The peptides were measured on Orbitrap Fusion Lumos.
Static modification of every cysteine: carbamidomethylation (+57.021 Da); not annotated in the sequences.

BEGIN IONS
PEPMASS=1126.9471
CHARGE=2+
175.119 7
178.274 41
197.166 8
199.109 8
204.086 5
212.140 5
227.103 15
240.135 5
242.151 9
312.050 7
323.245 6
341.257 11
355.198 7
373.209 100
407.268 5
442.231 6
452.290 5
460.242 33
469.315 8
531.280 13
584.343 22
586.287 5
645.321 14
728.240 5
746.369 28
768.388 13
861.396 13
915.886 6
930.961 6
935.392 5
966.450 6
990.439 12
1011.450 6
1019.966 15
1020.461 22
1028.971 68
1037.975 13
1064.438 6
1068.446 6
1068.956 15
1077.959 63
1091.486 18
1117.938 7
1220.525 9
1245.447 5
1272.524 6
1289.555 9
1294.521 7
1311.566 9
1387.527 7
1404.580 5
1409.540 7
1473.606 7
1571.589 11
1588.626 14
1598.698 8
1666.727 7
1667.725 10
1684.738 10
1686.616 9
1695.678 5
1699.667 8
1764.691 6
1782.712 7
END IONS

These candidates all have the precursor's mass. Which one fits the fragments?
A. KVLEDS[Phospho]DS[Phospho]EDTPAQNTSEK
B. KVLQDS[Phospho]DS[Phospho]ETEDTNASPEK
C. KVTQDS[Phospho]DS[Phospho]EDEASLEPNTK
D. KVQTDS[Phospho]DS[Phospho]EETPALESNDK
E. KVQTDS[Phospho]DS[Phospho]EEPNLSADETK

Choose B, KVLQDS[Phospho]DS[Phospho]ETEDTNASPEK. Tally of matched b and y ions: 1 for A, 13 for B, 0 for C, 0 for D and 0 for E.

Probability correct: 99%
Fragment matches:
ion	m/z
y3	373.209
precursor-98(2+)	1077.959
y4	460.242
y7	746.369
b5	584.343
y10	1091.486
internal PE	227.103
y6	645.321
y5	531.280
y8	861.396
b7-98	768.388
y9	990.439
b3	341.257
y14-98	1571.589
internal LQ	242.151
y11	1220.525
y12-98	1289.555
y15-98	1686.616
internal PE-28	199.109
b4	469.315
b11-98	1294.521
b16-98	1782.712
y3-18	355.198
y12	1387.527
b12-98	1409.540
precursor-18(2+)	1117.938
b9-98	1064.438
b3-18	323.245
y4-18	442.231
b10-18	1245.447
b4-17	452.290
b15-98	1695.678
y13-98	1404.580
b8-98	935.392